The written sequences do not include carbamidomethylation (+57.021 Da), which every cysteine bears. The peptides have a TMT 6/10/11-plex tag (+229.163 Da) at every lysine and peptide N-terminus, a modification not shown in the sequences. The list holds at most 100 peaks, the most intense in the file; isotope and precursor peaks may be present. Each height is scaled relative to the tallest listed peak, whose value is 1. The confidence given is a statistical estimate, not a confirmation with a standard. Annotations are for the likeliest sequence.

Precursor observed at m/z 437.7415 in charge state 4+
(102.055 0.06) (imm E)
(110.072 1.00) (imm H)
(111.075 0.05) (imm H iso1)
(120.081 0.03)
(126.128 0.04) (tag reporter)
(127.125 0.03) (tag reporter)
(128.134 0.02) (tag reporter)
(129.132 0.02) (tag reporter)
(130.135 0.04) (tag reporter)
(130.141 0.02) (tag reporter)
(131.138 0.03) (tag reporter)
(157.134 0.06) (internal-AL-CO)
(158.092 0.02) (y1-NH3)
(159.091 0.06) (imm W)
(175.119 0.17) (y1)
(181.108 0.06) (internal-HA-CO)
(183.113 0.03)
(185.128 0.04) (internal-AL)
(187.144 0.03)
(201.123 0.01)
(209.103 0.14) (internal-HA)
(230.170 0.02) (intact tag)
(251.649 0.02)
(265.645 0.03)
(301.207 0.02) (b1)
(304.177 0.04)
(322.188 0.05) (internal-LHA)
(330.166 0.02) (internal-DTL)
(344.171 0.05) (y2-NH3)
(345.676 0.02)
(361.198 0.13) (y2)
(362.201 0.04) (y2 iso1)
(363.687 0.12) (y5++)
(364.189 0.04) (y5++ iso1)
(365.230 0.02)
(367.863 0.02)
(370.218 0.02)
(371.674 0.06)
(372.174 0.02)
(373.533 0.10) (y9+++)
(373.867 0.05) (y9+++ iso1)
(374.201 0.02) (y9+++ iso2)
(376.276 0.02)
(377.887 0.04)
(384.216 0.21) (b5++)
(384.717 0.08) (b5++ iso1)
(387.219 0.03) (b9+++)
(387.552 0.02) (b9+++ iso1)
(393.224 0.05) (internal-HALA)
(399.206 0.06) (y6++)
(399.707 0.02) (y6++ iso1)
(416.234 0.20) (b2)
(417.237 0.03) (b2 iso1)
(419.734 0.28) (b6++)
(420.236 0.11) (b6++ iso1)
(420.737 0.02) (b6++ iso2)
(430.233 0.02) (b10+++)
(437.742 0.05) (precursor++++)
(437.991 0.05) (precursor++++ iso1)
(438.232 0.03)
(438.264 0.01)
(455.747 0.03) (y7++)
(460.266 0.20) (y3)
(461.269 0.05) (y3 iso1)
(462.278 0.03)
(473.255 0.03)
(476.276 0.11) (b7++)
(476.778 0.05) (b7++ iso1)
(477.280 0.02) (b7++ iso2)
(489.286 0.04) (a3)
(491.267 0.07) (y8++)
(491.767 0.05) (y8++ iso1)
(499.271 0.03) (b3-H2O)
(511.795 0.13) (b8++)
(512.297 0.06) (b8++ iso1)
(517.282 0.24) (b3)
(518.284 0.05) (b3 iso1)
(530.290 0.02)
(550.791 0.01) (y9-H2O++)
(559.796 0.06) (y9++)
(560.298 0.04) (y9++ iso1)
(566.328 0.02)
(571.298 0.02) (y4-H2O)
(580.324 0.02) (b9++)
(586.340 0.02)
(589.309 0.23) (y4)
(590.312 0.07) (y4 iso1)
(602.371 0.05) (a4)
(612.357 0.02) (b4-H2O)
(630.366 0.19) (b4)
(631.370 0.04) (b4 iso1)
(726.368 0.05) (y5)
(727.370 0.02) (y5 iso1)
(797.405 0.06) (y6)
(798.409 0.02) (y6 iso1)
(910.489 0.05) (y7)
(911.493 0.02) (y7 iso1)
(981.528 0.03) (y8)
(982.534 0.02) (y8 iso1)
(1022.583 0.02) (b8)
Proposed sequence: ADTLHALAHEVWR 99%
Modifications: only the fixed ones
Monoisotopic mass: 1746.9368 Da
Bonds covered: 12 of 12
Measured neutral mass: 1746.937 Da

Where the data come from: The sample is from Oceanidesulfovibrio marinus. The digestion used trypsin. The instrument was Q Exactive Plus, and the fragmentation method was HCD.